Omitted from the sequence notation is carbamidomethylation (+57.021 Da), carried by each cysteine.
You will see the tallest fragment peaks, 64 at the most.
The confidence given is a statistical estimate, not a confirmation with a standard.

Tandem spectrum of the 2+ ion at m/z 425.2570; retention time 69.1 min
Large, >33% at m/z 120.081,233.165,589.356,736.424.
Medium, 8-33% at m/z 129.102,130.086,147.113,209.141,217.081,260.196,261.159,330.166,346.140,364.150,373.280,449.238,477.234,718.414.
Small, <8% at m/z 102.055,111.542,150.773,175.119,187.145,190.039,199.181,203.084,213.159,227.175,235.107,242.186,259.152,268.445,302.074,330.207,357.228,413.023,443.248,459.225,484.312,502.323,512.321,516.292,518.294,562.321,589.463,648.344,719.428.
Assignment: IFSEIIK
Estimated confidence: 99%
Molecular formula: C41H68N8O11 | Monoisotopic mass: 848.5008 Da | Intensity explained: 88% | Cleavages seen: 6 of 6 | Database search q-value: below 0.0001 | Observed mass: 848.499 Da
Fragment matches: 102.055 = imm(E) | 120.081 = imm(F) | 129.102 = y1-H2O | 130.086 = y1-NH3 | 147.113 = y1 | 199.181 = int II-CO | 217.081 = int SE | 227.175 = int II | 233.165 = a2 | 235.107 = int FS | 242.186 = y2-H2O | 260.196 = y2 | 261.159 = b2 | 330.166 = int SEI | 346.140 = int FSE-H2O | 364.150 = int FSE | 373.280 = y3 | 443.248 = int SEII | 449.238 = a4 | 459.225 = b4-H2O | 477.234 = b4 | 484.312 = y4-H2O | 502.323 = y4 | 589.356 = y5 | 718.414 = y6-H2O | 736.424 = y6

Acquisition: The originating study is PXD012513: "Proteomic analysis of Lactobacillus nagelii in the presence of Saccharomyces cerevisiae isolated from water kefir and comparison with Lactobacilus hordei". Experimental condition: organism: Liquorilactobacillus hordei; strain: TMW 1.1822; material: whole culture cells; treatment: none (single culture); time: 10 hour; medium: water kefir medium. Peptides were produced with trypsin as the protease. Acquisition details: instrument Q Exactive HF, fragmentation HCD.